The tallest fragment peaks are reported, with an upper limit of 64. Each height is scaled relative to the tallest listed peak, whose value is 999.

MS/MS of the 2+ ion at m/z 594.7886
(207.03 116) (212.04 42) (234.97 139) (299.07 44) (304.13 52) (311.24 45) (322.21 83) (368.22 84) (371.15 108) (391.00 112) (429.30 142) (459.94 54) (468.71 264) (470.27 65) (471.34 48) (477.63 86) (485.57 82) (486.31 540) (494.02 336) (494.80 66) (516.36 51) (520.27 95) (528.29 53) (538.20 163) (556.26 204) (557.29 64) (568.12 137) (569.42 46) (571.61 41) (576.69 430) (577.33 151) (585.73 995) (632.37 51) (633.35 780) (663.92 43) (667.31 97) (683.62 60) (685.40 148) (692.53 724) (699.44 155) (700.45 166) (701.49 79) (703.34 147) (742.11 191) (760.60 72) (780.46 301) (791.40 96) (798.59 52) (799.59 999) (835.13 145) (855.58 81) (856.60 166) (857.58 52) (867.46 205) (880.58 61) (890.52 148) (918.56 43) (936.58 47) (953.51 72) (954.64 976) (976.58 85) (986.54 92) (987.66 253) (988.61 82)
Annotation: 429.30: y3 +PFR[Label:13C(6)15N(4)], 486.31: y4 +G, 633.35: y5 +F, 780.46: y6 +F, 867.46: y7 +S, 954.64: y8 +S, 322.21: b3 +YAS, 556.26: b5 +SF, 703.34: b6 +F, 936.58: y8-H2O, 304.13: b3-H2O, 538.20: b5-H2O, 685.40: b6-H2O, 986.54: b9-H2O, 528.29: a5, 585.73: precursor-H2O²⁺, 557.29: b5 iso1
Call: YASSFFGPFR[Label:13C(6)15N(4)]
Probability correct: 99%
Other possibilities: none
Calculated mass: 1187.5639 Da
Mass error: -1.1 ppm
Share of listed intensity explained: 43%
Bonds covered: 6 of 9
Neutral mass: 1187.563 Da
Order not shown by the fragments: Y1-A2, P8-R10

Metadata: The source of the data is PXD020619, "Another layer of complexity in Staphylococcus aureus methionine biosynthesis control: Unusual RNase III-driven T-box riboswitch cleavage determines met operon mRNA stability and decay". The sample was prepared from Staphylococcus aureus subsp. aureus str. Newman. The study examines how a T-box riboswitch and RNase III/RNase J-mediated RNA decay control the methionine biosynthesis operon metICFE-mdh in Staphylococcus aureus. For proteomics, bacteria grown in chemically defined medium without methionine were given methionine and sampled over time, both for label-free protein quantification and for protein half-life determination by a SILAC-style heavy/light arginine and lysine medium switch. Proteins were digested with trypsin. Fragmentation used: CID. Fragments were measured at unit resolution, so match them within 0.5 m/z.